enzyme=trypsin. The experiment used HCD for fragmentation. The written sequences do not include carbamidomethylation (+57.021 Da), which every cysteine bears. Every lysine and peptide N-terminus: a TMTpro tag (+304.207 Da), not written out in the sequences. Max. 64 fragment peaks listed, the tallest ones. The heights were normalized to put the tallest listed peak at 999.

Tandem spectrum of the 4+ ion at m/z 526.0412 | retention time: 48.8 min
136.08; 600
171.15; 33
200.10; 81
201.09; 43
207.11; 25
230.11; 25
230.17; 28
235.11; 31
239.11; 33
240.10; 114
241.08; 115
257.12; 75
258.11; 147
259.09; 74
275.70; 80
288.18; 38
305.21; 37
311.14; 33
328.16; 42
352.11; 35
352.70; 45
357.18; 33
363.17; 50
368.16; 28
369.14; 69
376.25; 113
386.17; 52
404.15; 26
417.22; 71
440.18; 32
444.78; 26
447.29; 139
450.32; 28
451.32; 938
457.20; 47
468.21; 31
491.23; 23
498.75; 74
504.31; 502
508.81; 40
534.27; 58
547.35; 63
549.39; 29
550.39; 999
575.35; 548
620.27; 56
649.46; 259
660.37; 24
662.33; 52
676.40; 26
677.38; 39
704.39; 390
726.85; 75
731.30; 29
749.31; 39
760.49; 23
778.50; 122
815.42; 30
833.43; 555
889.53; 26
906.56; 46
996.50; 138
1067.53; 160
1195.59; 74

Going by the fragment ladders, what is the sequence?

A precursor at m/z 526.0412 with charge 4+ means a neutral mass of 2100.136 Da.

y series from the C-terminal end, starting value H2O + H+ (19.018):
y1 451.32: +432.30 = K(+304.21)
y2 550.39: +99.07 = V
y3 649.46: +99.07 = V
y4 778.50: +129.04 = E
y5 906.56: +128.06 = Q
Last y ion to whole peptide (MH+): 1194.58 = residues left unassigned

With a proton (1.007) as the starting point, the b ladder from the N-terminus reads:
b1 376.25: +375.24 = A with the terminal +304.21
b2 447.29: +71.04 = A
b3 504.31: +57.02 = G
b4 575.35: +71.04 = A
b5 704.39: +129.04 = E
b6 833.43: +129.04 = E
b7 996.50: +163.07 = Y
b8 1067.53: +71.03 = A
b9 1195.59: +128.06 = Q

This spectrum was matched to AAGAEEYAQQEVVK, which has a computed mass of 2100.135 Da.

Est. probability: 99%
Peak labels: immonium Y = 136.08; int. AQ = 200.10; int. AE = 201.09; int. YA-CO = 207.11; int. QE-CO = 230.11; int. YA = 235.11; int. QE-H2O = 240.10; int. EE-H2O = 241.08; int. QQ = 257.12; int. QE = 258.11; int. EE = 259.09; y2^2 = 275.70; tag ion = 305.21; int. AQQ = 328.16; int. QEV = 357.18; int. YAQ = 363.17; int. QQE-H2O = 368.16; b1 = 376.25; int. QQE = 386.17; y5-H2O^2 = 444.78; b2 = 447.29; y1 = 451.32; int. AQQE = 457.20; int. YAQQ = 491.23; b3 = 504.31; y6-H2O^2 = 508.81; a4 = 547.35; y2 = 550.39; b4 = 575.35; y3 = 649.46; a5 = 676.40; b5 = 704.39; y4-H2O = 760.49; y4 = 778.50; b6-H2O = 815.42; b6 = 833.43; y5-NH3 = 889.53; y5 = 906.56; b7 = 996.50; b8 = 1067.53; b9 = 1195.59